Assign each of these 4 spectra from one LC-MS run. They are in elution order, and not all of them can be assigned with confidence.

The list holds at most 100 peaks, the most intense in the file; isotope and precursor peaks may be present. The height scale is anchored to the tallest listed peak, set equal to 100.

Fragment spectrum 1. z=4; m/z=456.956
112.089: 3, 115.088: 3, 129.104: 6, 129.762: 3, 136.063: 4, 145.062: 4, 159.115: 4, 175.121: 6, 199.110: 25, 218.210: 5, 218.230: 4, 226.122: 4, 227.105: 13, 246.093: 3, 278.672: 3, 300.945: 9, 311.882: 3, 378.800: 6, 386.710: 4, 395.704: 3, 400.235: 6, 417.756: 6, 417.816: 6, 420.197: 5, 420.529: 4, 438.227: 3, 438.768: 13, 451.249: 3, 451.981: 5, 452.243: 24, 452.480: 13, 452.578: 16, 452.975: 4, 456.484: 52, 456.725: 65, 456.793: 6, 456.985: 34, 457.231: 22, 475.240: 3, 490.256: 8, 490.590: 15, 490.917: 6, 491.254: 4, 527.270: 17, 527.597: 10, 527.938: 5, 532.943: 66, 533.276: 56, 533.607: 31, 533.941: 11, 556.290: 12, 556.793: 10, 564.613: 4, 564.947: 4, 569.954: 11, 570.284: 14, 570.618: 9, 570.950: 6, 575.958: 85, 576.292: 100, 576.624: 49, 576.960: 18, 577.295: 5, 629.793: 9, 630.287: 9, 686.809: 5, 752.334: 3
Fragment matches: nothing assigned
Best candidate: none found

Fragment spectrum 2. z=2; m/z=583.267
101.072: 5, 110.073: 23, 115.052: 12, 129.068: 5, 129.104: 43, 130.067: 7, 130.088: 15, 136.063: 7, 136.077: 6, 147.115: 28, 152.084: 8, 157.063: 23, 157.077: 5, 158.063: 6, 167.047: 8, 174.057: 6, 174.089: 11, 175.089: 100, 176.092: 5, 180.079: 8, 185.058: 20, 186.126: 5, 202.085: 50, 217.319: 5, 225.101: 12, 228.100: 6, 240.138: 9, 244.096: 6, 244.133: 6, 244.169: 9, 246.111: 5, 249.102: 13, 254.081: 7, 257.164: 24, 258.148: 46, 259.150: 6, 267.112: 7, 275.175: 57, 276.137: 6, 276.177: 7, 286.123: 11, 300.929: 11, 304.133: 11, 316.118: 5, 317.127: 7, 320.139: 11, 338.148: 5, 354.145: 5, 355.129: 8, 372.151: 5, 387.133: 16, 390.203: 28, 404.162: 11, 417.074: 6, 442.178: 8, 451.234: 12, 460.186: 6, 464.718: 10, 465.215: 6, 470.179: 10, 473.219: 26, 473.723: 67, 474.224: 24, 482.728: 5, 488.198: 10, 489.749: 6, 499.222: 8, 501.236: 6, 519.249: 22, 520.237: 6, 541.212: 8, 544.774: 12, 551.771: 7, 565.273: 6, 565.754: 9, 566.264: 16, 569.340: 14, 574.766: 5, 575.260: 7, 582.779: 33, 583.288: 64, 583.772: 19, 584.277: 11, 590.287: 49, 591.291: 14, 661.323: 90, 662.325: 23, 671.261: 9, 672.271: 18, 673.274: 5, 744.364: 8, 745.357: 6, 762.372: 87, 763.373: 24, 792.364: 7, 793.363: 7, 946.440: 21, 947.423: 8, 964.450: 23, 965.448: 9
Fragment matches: nothing assigned
Best candidate: no peptide assigned

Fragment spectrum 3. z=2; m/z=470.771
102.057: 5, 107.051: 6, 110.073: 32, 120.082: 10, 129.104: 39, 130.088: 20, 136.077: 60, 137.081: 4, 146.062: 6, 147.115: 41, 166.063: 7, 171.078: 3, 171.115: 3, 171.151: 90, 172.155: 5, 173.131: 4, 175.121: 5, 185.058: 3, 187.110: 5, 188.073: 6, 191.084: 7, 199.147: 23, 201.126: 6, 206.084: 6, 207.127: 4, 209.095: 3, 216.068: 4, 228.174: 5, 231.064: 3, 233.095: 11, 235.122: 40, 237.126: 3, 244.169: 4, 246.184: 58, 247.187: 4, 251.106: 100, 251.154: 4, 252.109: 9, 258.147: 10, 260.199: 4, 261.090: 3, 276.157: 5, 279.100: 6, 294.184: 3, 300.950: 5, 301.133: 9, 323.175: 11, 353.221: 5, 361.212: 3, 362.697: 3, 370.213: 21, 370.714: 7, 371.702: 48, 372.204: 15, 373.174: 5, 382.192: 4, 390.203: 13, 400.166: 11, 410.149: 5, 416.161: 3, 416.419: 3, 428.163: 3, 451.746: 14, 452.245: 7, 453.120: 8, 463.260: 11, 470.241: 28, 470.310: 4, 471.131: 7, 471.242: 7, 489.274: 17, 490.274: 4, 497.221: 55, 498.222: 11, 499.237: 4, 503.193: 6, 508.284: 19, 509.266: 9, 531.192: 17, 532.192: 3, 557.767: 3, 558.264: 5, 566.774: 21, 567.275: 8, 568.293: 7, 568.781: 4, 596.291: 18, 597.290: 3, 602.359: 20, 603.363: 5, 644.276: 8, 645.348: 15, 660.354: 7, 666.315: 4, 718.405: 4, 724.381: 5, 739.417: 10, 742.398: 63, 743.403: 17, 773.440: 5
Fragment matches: y1 at 147.115, y2 at 246.184, y3 at 361.212, y4 at 508.284, y5 at 645.348, y5++ at 323.175, y6 at 742.398, y6++ at 371.702, b2 at 199.147, y1-H2O at 129.104, y1-NH3 at 130.088, y2-H2O at 228.174, y4-H2O at 490.274, y6-H2O at 724.381, y6-H2O++ at 362.697, a2 at 171.151, PHF internal at 382.192, HFD internal at 400.166, PHFD internal at 497.221, HFDV internal at 499.237, PHFDV internal at 596.291, immonium H at 110.073, immonium F at 120.082, a2 M+1 at 172.155, y2 M+1 at 247.187, y6++ M+1 at 372.204, PHFD internal M+1 at 498.222, PHFDV internal M+1 at 597.290, y6 M+1 at 743.403
Best candidate: VVPHFDVK
Reliability: high, 95%
Stretches of unproven order: none

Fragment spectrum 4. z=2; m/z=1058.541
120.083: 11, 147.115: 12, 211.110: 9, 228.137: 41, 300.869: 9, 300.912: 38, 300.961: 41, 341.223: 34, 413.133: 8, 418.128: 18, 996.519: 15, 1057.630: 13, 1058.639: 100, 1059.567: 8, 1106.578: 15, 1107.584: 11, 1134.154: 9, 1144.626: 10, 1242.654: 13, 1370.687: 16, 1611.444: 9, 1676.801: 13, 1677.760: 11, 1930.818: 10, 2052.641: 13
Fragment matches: nothing assigned
Best candidate: unidentified

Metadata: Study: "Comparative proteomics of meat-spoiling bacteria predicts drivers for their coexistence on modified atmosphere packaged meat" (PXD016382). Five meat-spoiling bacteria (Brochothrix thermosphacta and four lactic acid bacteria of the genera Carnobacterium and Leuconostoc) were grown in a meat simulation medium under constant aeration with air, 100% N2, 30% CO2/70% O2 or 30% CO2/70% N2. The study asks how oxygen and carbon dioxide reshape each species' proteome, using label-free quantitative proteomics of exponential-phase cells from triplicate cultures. Sample conditions: material: bacterial cells; medium: meat simulation medium; time: exponential growth phase. Protein digestion was performed with trypsin. Precursors were fragmented using HCD; instrument: Q Exactive HF-X.